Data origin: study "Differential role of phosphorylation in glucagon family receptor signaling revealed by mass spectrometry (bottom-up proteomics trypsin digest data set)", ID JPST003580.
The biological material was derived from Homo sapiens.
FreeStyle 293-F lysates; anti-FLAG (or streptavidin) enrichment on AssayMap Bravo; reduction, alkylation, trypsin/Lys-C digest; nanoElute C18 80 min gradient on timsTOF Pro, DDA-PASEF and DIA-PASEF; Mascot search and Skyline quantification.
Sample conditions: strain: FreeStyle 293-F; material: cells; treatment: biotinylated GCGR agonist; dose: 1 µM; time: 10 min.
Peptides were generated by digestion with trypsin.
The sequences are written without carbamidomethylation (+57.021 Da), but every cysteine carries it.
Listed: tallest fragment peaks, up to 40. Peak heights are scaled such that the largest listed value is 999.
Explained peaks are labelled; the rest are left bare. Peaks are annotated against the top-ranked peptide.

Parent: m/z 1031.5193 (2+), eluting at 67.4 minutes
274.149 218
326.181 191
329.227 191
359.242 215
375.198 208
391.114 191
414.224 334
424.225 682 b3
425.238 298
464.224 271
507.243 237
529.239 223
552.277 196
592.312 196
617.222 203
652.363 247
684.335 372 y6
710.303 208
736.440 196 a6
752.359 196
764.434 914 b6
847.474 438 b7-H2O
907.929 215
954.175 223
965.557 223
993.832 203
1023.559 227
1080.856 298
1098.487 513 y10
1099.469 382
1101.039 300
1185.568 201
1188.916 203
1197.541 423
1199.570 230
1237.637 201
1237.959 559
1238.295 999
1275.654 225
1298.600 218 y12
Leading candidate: IFYVQLTVGNNEFFGEGK [strong]
Chemical formula: C97H140N22O28
Monoisotopic mass: 2061.0207 Da
Mass error: +1.6 ppm
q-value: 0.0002
Protein match: Double-stranded RNA-binding protein Staufen homolog 2 (STAU2, Q9NUL3)
Protein's organism: Homo sapiens
Order not shown by the fragments: I1-Y3, V4-L6, T7-V8, G9-E12, F13-K18